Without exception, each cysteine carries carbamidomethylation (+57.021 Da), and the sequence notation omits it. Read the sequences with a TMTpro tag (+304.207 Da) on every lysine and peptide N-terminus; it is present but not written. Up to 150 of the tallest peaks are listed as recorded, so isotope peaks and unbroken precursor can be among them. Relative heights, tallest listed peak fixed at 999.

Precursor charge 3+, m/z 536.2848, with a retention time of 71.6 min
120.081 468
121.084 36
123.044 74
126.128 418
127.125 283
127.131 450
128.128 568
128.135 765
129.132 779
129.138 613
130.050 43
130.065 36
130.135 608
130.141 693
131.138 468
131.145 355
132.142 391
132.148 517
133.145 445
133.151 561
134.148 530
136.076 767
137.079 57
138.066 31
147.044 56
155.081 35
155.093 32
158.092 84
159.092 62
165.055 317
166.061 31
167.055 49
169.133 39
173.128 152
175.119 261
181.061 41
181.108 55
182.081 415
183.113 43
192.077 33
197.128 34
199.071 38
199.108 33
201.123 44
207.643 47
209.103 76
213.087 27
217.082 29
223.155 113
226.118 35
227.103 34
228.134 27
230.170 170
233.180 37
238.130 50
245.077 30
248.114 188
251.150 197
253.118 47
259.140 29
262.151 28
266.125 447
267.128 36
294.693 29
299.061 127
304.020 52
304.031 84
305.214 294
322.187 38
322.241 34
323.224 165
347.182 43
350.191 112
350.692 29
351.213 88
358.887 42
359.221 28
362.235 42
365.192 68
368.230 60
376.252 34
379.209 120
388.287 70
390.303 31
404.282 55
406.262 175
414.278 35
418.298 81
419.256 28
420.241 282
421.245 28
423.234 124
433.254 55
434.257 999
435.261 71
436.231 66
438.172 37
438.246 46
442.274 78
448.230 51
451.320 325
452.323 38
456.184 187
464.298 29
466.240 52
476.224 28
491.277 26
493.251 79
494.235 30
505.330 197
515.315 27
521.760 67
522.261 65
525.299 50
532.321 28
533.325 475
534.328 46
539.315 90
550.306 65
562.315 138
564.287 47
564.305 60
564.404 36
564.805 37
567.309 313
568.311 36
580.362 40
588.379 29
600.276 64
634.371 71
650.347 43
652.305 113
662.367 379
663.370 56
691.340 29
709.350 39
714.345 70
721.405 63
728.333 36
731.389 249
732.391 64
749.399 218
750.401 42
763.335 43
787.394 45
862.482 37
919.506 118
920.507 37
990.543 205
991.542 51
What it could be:
1. EVESIGAHLNAY (secure)
Mods: only the fixed ones; Chemical formula: C65[13C]7H112N16[15N]2O23; Protein's organism: Rattus norvegicus; Neutral mass: 1605.833 Da; Residues whose order the peaks leave open: L9-N10
Identified fragments: 126.13 (reporter); 127.13 (reporter); 127.13 (reporter); 128.13 (reporter); 128.14 (reporter); 129.13 (reporter); 129.14 (reporter); 130.14 (reporter); 130.14 (reporter); 131.14 (reporter); 131.15 (reporter); 132.14 (reporter); 132.15 (reporter); 133.15 (reporter); 133.15 (reporter); 134.15 (reporter); 136.08 (Y immonium); 137.08 (Y immonium+i); 182.08 (y1); 253.12 (y2); 266.13 (internal GAH); 267.13 (internal GAH+i); 305.21 (cleaved tag); 322.19 (internal AHL); 365.19 (internal HLN); 379.21 (internal IGAH); 406.26 (a1); 434.26 (b1); 435.26 (b1+i); 436.23 (internal AHLN); 505.33 (a2); 515.32 (b2-H2O); 533.33 (b2); 534.33 (b2+i); 564.31 (b8^2); 564.81 (b8^2+i); 600.28 (y5-NH3); 634.37 (a3); 662.37 (b3); 663.37 (b3+i); 721.41 (a4); 728.33 (y7-NH3); 731.39 (b4-H2O); 732.39 (b4-H2O+i); 749.40 (b4); 750.40 (b4+i); 862.48 (b5); 919.51 (b6); 920.51 (b6+i); 990.54 (b7); 991.54 (b7+i)

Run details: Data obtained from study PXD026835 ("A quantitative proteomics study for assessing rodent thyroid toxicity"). The sample was sourced from Rattus norvegicus. Sample details: strain: Wistar (RjHan:WI), male; material: liver; fraction: 2. The peptides come from proteins digested with trypsin. MS instrument: Q Exactive HF | fragmentation: HCD.